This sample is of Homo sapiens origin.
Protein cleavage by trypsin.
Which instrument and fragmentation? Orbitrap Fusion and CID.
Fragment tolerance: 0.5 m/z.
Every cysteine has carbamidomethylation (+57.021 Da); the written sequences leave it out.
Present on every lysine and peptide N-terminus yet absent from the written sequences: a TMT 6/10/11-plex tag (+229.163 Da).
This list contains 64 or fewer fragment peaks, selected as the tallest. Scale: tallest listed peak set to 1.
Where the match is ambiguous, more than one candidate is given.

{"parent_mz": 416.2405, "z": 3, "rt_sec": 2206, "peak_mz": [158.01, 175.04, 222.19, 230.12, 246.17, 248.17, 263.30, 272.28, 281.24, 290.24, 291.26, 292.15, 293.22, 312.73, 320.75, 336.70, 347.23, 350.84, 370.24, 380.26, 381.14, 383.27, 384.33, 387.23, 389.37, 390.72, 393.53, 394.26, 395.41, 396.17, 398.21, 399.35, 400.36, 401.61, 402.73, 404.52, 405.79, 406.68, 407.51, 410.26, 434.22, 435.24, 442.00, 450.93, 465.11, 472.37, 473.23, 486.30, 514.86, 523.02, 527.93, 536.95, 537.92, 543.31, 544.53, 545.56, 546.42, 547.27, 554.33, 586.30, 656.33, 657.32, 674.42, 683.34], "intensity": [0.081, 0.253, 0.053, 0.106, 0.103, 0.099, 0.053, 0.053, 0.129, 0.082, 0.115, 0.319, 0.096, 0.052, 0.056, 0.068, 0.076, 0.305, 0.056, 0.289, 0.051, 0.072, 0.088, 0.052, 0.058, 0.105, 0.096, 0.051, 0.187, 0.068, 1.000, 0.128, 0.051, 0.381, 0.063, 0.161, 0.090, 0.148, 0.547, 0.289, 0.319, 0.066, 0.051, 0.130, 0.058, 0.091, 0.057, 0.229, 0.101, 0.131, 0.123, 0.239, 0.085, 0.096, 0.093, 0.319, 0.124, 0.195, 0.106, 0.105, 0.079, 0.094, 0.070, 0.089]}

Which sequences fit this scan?
RGQELSATR (99%)

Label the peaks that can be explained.
158.01	y1-NH3+
175.04	y1+
222.19	b2++
347.23	y3+
350.84	b4++
398.21	b5-H2O++
407.51	b5++
410.26	p-H2O+++
434.22	y4+
435.24	y4+ 13C
450.93	b6++
486.30	b7++
536.95	b8++
543.31	a3+
547.27	y5+
554.33	b3-NH3+

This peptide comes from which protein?
Supervillin (SVIL, O95425), residues 207 to 215.

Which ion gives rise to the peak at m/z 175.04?
m/z 175.04, ion y1+, the last residue (R), charge 1+.

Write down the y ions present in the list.
y1, y3, y4 and y5.